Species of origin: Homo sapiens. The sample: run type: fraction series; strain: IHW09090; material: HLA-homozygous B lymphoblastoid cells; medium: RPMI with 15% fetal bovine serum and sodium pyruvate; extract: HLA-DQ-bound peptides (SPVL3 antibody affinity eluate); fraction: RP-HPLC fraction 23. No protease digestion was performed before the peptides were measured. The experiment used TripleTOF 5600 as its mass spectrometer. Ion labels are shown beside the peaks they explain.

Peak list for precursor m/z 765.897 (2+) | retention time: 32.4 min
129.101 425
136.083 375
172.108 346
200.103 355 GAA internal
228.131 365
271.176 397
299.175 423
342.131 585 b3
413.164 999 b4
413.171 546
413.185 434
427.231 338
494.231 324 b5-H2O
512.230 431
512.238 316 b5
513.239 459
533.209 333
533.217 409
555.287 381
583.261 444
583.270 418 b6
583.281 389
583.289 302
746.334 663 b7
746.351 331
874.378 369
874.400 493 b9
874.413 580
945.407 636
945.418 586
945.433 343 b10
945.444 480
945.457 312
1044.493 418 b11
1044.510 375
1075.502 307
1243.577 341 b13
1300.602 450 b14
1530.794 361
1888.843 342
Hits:
- PDEAVAYGAAVQAGVL, very high, 99%
Calculated monoisotopic mass: 1529.7726 Da; Share of listed intensity explained: 33%; From protein: Endoplasmic reticulum chaperone BiP (HSPA5, P11021); Residues: 390-405; Organism: Homo sapiens; Residues whose order the peaks leave open: P1-E3, G8-A9, Q12-A13, V15-L16